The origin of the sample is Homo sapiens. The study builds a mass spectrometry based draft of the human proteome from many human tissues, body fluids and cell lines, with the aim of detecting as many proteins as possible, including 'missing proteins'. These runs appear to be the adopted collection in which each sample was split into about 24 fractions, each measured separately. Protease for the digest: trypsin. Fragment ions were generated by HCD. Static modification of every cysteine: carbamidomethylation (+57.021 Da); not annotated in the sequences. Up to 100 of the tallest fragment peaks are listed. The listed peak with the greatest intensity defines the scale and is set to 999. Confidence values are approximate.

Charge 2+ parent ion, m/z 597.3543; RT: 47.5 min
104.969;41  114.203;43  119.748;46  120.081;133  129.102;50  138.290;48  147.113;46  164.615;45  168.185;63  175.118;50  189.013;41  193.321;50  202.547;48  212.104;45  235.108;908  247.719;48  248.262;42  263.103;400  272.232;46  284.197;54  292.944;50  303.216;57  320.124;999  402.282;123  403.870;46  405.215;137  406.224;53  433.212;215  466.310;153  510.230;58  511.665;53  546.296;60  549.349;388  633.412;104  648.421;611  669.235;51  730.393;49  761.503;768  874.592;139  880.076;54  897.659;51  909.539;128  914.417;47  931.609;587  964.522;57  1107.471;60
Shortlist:
  DFGLLVFVRK - near certain
Modifications: none
Share of listed intensity explained: 79%
Source protein: DNA-dependent protein kinase catalytic subunit (PRKDC, P78527)
Location: 62-71
Order taken from the database: D1-F2
Peak labels:
147.11: y1
303.22: y2
402.28: y3
549.35: y4
648.42: y5
761.50: y6
874.59: y7
931.61: y8
466.31: y8++
263.10: b2
320.12: b3
433.21: b4
546.30: b5
129.10: y1-H2O
235.11: a2
405.22: a4
284.20: GLL internal
120.08: Imm-F